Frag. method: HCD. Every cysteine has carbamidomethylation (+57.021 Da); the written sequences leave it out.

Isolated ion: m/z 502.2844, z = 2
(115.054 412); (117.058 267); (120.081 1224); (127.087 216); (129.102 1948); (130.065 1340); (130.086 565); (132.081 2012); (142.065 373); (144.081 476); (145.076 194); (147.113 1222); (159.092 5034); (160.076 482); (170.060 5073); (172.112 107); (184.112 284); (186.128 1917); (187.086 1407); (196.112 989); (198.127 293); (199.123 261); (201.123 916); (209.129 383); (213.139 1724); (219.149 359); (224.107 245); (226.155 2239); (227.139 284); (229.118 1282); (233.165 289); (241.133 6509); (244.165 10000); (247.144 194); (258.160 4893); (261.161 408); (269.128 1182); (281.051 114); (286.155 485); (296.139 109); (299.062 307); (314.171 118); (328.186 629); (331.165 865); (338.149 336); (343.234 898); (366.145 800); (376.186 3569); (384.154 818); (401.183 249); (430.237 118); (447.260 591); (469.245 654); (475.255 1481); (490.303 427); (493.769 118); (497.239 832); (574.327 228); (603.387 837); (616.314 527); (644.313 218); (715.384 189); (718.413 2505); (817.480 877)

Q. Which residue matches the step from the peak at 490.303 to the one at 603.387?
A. The gap is 113.084, which matches leucine or isoleucine (L/I), residue mass 113.084.

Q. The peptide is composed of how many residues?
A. A total of 8 residues.

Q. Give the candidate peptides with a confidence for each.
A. WVDLFVPK
Match confidence: very strong

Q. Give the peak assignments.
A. 120.081 F immonium | 129.102 y1-18 | 130.086 y1-17 | 147.113 y1 | 159.092 W immonium | 226.155 y2-18 | 227.139 y2-17 | 244.165 y2 | 258.160 a2 | 286.155 b2 | 328.186 int. VDL | 343.234 y3 | 376.186 int. DLF | 401.183 b3 | 475.255 int. VDLF | 490.303 y4 | 493.769 prec-17^2+ | 603.387 y5 | 718.413 y6 | 817.480 y7

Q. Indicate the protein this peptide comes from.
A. Thyroxine-binding globulin (SERPINA7, P05543), residues 300 to 307.

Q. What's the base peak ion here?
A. m/z 244.165, ion y2, the last 2 residues (PK), charge 1+.

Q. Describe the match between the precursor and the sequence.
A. Using the theoretical m/z of 502.2842, one obtains an error of +0.4 ppm.

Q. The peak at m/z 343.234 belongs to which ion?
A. The m/z 343.234 peak is y3, meaning the last 3 residues (VPK), charge 1+.